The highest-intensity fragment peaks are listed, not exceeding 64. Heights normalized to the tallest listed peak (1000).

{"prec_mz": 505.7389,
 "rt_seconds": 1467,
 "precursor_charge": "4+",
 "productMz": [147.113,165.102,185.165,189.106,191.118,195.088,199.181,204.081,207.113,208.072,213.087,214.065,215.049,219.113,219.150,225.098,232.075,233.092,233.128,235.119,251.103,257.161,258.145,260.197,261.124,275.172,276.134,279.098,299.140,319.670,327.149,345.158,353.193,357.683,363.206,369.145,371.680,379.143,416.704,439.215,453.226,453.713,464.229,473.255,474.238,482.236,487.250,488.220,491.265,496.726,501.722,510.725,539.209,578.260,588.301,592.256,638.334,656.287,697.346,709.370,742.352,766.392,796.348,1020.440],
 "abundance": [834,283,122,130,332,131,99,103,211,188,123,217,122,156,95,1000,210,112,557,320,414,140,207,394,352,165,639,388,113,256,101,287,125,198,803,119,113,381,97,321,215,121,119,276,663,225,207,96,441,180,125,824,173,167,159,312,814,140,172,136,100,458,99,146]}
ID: SHKEPYYDYAGAFQCLK - 0.99
Chemical formula: C93H130N22O27S; Monoisotopic mass: 2018.9196 Da; Mass error: +3.4 ppm; Bond coverage: 13 of 16; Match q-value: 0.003; Precursor neutral mass: 2018.926 Da; Order not shown by the fragments: S1-H2, P5-Y6, Y7-D8
Peaks accounted for: 147.113 y1+, 191.118 int AF-CO, 204.081 int QC-CO, 219.113 int AF, 225.098 b2+, 232.075 int QC, 233.128 int PY-CO, 251.103 int YD-CO, 258.145 int KE, 260.197 y2+, 261.124 int PY, 276.134 int FQ, 279.098 int YD, 319.670 y5++, 345.158 int QCL, 353.193 b3+, 363.206 y3+, 371.680 b6++, 379.143 int FQC, 464.229 b4-H2O+, 473.255 y4-H2O+, 474.238 y4-NH3+, 482.236 b4+, 491.265 y4+, 501.722 b8-H2O++, 510.725 b8++, 592.256 b9++, 638.334 y5+, 656.287 b11++, 709.370 y6+, 742.352 b6+, 766.392 y7+, 1020.440 b8+

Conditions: Conditions of this sample: organism: Vibrio anguillarum. The digestion used trypsin. The peptide ions were fragmented by HCD; the mass spectrometer was Q Exactive.